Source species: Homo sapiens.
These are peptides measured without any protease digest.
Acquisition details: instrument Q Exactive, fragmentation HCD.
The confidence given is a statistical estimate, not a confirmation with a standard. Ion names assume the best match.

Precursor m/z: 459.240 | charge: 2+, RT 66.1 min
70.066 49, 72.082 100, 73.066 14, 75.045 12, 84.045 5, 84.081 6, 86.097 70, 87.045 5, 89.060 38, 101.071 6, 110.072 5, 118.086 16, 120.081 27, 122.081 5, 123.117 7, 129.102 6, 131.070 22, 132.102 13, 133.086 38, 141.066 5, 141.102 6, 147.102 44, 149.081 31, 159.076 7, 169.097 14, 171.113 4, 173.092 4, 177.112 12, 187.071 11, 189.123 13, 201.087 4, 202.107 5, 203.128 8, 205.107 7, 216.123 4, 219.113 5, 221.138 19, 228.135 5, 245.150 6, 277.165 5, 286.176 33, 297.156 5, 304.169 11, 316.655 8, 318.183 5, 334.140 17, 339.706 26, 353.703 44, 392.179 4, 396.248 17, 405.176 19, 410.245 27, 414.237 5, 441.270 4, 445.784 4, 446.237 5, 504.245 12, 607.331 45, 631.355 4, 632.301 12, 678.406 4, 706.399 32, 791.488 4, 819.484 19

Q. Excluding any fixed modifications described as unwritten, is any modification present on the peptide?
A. The answer is no.

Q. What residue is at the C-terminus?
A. V (valine).

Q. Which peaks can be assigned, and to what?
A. [(70.066, "immonium P"), (72.082, "immonium V"), (84.045, "immonium Q-NH3"), (101.071, "immonium Q"), (118.086, "y1"), (120.081, "immonium F"), (159.076, "a2"), (171.113, "y2-H2O"), (187.071, "b2"), (189.123, "y2"), (286.176, "y3"), (297.156, "int(QPA)"), (318.183, "int(FAV)"), (334.140, "b3"), (405.176, "b4"), (414.237, "y4"), (446.237, "int(FAVQ)"), (504.245, "b5"), (632.301, "b6")]

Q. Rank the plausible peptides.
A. ADFAVQPAV
Chance of being right: 0.99

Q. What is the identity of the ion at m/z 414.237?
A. The peak at m/z 414.237 comes from y4, that is, the last 4 residues (QPAV), charge 1+.

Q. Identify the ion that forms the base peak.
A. Peak at m/z 72.082, assigned immonium V: the immonium ion of valine.

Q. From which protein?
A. Coiled-coil domain-containing protein 32 (CCDC32, Q9BV29), residues 57 to 65.